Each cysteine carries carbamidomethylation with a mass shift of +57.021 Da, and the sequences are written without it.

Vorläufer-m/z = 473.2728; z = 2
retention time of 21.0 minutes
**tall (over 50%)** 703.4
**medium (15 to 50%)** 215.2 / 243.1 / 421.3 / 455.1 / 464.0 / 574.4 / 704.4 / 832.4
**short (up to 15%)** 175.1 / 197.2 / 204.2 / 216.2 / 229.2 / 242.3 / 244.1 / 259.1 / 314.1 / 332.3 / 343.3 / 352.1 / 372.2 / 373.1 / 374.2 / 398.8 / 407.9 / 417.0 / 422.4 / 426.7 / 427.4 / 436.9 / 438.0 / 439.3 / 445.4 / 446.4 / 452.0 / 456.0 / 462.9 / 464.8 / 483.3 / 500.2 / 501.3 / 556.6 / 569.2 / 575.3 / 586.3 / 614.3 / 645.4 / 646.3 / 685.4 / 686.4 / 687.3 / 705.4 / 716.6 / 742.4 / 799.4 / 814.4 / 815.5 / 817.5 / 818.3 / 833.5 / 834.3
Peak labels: 204.2: y2, 215.2: a2, 243.1: b2, 332.3: y3, 372.2: b3, 373.1: b3 M+1, 407.9: y7-H2O(2+), 417.0: y7(2+), 445.4: y4, 501.3: b4, 574.4: y5, 575.3: y5 M+1, 586.3: a5, 614.3: b5, 685.4: y6-H2O, 703.4: y6, 704.4: y6 M+1, 799.4: b7, 814.4: y7-H2O, 832.4: y7, 833.5: y7 M+1
Hits: {"IEEELKGK": "confident"}
Precursor error: +13.9 ppm
Explained intensity: 66%
Measured neutral mass: 944.531 Da
Order not shown by the fragments: none

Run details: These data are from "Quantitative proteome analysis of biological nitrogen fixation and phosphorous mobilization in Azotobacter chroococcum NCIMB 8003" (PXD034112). Experimental condition: organism: Azotobacter chroococcum; strain: NCIMB 8003; material: cells. Cleaved with trypsin. Spectra were acquired by CID fragmentation; the instrument was Orbitrap Fusion. Fragment masses are of low resolution, good to about 0.5 m/z.